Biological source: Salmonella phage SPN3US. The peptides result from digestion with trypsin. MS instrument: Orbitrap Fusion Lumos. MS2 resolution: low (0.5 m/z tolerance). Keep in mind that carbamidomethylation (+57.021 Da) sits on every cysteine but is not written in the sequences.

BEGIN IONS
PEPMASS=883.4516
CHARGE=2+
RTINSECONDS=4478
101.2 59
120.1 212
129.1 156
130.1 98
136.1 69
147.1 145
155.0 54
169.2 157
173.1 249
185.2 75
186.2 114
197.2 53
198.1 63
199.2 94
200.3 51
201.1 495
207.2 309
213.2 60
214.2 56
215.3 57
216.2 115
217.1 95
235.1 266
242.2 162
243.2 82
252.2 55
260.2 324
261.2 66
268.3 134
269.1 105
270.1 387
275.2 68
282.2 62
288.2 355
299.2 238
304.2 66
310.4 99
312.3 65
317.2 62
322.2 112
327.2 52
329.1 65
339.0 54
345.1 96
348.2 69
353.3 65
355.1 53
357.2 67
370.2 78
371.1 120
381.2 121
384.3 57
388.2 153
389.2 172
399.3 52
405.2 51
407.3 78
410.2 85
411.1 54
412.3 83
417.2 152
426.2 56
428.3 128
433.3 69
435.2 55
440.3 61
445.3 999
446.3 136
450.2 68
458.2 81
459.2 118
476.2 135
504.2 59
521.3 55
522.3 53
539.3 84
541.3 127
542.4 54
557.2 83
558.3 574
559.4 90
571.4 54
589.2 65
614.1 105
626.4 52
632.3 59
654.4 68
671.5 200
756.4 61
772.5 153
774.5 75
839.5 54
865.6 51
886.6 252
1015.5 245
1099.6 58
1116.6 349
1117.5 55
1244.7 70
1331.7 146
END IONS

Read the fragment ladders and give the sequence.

The precursor's neutral mass is 1764.889 Da, given m/z 883.4516 and charge 2+.

y ions read from the C-terminal end; the starting point is water plus a proton (19.018):
y1 147.1: +128.1 = K/Q
y2 260.2: +113.1 = L/I
y3 388.2: +128.0 = K/Q
y4 445.3: +57.1 = G
y5 558.3: +113.0 = L/I
y6 671.5: +113.2 = L/I
y7 772.5: +101.0 = T
y8 886.6: +114.1 = N
y9 1015.5: +128.9 = E
y10 1116.6: +101.1 = T
y11 1244.7: +128.1 = K/Q
y12 1331.7: +87.0 = S
MH+ exceeds the last y ion by 434.2, corresponding to an open gap

Take a proton (1.007) as the start and read the b series from the N-terminus:
b2 201.1: +200.1 = a mass that would fit A + E, or L/I + S, or T + V
b3 288.2: +87.1 = S
b4 435.2: +147.0 = F

From these steps alone: {200.1}SFS(K/Q)TENTLLG(K/Q)L(K/Q). Mass does not tell L from I, so L stands for either.

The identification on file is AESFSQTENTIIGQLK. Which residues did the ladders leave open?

The gap of 200.1 is AE, calculated 200.080.
The peptide's calculated mass is 1764.889 Da.

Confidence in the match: 99%
Interpreted peaks: 120.1: immonium F; 129.1: y1-H2O+; 147.1: y1+; 173.1: a2+; 201.1: b2+; 242.2: y2-H2O+; 260.2: y2+; 270.1: b3-H2O+; 288.2: b3+; 370.2: y3-H2O+; 371.1: y3-NH3+; 388.2: y3+; 407.3: a4+; 417.2: b4-H2O+; 428.3: y4-NH3+; 435.2: b4+; 445.3: y4+; 446.3: y4+ isotope; 504.2: b5-H2O+; 541.3: y5-NH3+; 542.4: y5-NH3+ isotope; 558.3: y5+; 559.4: y5+ isotope; 632.3: b6-H2O+; 654.4: y6-NH3+; 671.5: y6+; 772.5: y7+; 886.6: y8+; 1015.5: y9+; 1099.6: y10-NH3+; 1116.6: y10+; 1117.5: y10+ isotope; 1244.7: y11+; 1331.7: y12+